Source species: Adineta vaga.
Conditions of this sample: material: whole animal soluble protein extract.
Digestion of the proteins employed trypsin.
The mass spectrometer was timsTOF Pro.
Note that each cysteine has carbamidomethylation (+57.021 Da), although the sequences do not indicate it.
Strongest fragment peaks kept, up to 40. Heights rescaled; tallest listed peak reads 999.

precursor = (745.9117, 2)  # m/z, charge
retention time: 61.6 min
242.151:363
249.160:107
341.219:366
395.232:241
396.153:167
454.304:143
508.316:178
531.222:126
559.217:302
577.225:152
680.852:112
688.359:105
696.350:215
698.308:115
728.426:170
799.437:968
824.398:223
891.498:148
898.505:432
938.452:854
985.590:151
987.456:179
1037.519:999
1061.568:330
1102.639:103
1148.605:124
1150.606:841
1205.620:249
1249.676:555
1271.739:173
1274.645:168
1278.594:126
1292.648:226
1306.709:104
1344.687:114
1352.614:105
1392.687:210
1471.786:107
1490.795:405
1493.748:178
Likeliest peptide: LQVIVNQMNYLR
Estimated confidence: 0.99
Alternative assignments: none close
PTMs: none
Molecular formula: C66H111N19O18S
Monoisotopic mass: 1489.8075 Da
Precursor error: +0.9 ppm
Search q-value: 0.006
Observed mass: 1489.809 Da
Labelled peaks:
242.151  b2
341.219  b3
454.304  b4
680.852  y11-17^2+
696.350  y5
938.452  y7
1037.519  y8
1150.606  y9
1249.676  y10